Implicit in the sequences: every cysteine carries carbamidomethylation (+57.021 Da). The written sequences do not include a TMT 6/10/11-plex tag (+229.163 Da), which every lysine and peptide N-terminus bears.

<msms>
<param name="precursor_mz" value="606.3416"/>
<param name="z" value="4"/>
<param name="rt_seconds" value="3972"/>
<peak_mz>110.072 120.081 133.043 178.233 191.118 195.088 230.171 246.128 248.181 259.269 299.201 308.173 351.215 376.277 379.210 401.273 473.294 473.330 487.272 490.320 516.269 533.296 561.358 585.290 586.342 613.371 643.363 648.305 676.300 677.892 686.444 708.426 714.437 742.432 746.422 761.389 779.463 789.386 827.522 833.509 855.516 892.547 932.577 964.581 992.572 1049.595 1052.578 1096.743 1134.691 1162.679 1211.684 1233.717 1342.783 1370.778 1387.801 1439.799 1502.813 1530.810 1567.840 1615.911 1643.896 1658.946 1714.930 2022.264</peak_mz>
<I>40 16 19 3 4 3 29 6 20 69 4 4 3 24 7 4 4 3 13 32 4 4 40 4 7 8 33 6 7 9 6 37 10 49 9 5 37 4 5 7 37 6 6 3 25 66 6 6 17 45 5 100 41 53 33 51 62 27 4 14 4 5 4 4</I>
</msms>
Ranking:
#1 EQVGVIHGIAHCIAFANK: 99%
Mods: only the fixed ones; Monoisotopic mass: 2421.3357 Da; Precursor mass error: +0.7 ppm; Bonds covered: 16 of 17; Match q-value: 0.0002; Protein's organism: Bacillus subtilis; Neutral mass: 2421.337 Da; Order taken from the database: E1-Q2
Ion assignments:
H immonium	110.072
F immonium	120.081
C(cam) immonium	133.043
int HG	195.088
cleaved tag	230.171
int IHG	308.173
y1	376.277
int HGIA	379.210
y2-NH3	473.294
b2	487.272
y2	490.320
y3	561.358
b3	586.342
b4	643.363
y4	708.426
a5	714.437
b5	742.432
y5	779.463
a6	827.522
b6	855.516
y6	892.547
a7	964.581
b7	992.572
b8	1049.595
y7	1052.578
a9	1134.691
b9	1162.679
precursor++	1211.684
b10	1233.717
a11	1342.783
b11	1370.778
a12	1502.813
b12	1530.810
y12	1567.840
b13	1643.896
b14	1714.930

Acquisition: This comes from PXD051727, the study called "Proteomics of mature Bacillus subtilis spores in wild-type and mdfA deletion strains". The material is from Bacillus subtilis PY79. Protease: trypsin. What were the spectra measured on? Orbitrap Fusion.